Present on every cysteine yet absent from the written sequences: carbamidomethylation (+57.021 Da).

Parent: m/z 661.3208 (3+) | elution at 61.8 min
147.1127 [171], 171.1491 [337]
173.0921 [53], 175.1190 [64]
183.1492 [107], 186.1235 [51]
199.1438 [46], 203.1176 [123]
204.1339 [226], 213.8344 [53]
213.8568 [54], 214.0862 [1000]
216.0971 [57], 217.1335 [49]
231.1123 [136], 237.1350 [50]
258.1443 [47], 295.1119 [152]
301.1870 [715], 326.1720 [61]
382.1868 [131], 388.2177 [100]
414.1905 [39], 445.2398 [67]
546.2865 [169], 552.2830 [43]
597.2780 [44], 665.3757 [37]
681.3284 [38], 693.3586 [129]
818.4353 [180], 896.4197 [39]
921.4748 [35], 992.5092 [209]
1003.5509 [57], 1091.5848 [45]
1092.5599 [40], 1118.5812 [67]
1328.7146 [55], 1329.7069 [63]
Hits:
* FM(ox)SQPFHVAEVFTGSPGK [near certain, 99%]
Precursor error: +0.1 ppm | Backbone bonds with an ion: 11 of 17 | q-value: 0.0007 | Precursor neutral mass: 1980.941 Da | Order not fixed by the main ion series: F1-M2, S3-H7, E10-V11
Identified fragments:
ion	m/z
y1+	147.1127
y2-H2O+	186.1235
y2+	204.1339
b2-CH4SO+	231.1123
b2+	295.1119
y3+	301.1870
int(PFH)	382.1868
y4+	388.2177
y5+	445.2398
y6+	546.2865
y7+	693.3586
y9+	921.4748
y10+	992.5092
y11+	1091.5848

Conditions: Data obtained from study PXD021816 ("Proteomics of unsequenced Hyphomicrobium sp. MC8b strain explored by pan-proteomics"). Species: Hyphomicrobium sp. MC8b. Sample conditions: strain: MC8b; material: cells; medium: mineral minimal medium; time: exponential phase; genome: PRJEB40967. The proteins had been digested by trypsin. The instrument used was Q Exactive HF.